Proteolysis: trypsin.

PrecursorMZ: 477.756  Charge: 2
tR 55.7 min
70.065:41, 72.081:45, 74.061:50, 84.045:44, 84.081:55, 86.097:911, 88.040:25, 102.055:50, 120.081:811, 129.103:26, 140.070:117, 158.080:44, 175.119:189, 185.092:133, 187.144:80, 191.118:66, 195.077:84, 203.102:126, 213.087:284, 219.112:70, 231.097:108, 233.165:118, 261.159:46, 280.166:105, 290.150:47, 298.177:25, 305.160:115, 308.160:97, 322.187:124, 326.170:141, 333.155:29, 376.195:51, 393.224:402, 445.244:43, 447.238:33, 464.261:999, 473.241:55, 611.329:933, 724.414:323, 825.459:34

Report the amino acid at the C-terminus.
It is arginine (R).

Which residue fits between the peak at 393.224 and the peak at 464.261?
The peaks are 71.037 apart, matching alanine (A) with residue mass 71.037.

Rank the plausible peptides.
* ETLFAAFR (very high)

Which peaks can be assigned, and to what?
74.061 immonium T, 84.045 immonium E-18, 86.097 immonium L/I, 102.055 a1, 120.081 immonium F, 175.119 y1, 191.118 int. FA-28, 203.102 a2, 213.087 b2-18, 219.112 int. FA, 231.097 b2, 233.165 int. LF-28, 261.159 int. LF, 290.150 int. FAA, 305.160 y2-17, 322.187 y2, 326.170 b3-18, 376.195 y3-17, 393.224 y3, 447.238 y4-17, 464.261 y4, 473.241 b4-18, 611.329 y5, 724.414 y6, 825.459 y7

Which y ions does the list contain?
y1, y2, y3, y4, y5, y6 and y7.

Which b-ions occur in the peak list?
b2.